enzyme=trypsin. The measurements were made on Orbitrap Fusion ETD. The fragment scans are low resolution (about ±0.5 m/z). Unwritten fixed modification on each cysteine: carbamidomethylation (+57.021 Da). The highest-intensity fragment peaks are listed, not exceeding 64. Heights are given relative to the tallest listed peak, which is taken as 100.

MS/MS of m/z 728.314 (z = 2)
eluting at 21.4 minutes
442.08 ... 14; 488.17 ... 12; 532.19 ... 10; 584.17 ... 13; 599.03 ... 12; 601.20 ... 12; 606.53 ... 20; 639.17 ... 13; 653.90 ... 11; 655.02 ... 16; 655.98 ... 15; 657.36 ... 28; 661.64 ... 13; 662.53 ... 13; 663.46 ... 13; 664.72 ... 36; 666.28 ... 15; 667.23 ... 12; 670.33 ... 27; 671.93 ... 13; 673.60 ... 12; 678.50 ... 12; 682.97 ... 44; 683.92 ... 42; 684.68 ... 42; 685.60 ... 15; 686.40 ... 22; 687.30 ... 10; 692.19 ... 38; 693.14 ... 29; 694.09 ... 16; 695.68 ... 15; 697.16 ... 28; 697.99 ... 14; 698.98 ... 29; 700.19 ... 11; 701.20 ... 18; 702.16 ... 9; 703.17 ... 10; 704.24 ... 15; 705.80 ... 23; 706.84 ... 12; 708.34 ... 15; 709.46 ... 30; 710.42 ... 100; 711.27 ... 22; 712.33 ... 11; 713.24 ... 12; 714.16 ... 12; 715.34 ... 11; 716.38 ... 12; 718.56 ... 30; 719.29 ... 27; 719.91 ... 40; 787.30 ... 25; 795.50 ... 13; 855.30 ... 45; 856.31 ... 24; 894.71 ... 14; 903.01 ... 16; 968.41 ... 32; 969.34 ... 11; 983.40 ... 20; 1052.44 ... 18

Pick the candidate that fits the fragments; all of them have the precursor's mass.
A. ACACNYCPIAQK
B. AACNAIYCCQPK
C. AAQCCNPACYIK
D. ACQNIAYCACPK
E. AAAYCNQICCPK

The peptide is AACNAIYCCQPK (B).

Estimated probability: 0.99
Peaks accounted for:
532.19  y4
692.19  y5
855.30  y6
968.41  y7
488.17  b5
601.20  b6
584.17  b6-17
719.29  precursor-18(2+)
856.31  y6+i
969.34  y7+i